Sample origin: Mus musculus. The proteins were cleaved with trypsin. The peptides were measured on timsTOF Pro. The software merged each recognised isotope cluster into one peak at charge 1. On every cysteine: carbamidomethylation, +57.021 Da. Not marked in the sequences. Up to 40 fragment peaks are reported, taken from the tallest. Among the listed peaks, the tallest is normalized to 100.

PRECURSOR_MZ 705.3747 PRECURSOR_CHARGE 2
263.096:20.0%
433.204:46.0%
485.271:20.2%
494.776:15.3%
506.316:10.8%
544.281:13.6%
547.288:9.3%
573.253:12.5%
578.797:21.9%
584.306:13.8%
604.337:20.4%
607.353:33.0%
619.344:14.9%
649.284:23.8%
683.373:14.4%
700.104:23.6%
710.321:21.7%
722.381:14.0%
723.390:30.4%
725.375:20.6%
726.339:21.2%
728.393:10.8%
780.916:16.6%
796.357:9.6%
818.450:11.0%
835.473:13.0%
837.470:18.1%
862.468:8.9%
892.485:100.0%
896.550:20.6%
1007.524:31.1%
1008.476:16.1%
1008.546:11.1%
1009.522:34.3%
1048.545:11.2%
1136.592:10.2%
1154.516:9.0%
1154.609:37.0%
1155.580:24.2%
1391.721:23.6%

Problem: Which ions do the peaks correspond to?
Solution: 506.316 y4, 607.353 y5, 722.381 y6, 835.473 y7, 892.485 y8, 1007.524 y9, 818.450 y7-17, 1136.592 y10-18

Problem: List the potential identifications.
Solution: GVVFDGLDTLFAR
Match probability: 99%

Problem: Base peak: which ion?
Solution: The peak at m/z 892.485 is y8: the last 8 residues (GLDTLFAR), charge 1+.

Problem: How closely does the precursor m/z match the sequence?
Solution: The theoretical value, m/z 705.3748, yields a relative error of -0.2 ppm.

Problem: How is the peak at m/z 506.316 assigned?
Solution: The signal at m/z 506.316 corresponds to y4, namely the last 4 residues (LFAR), charge 1+.

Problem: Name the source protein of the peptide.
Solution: Hydrocephalus-inducing protein (Hydin, Q80W93), residues 2268 to 2280.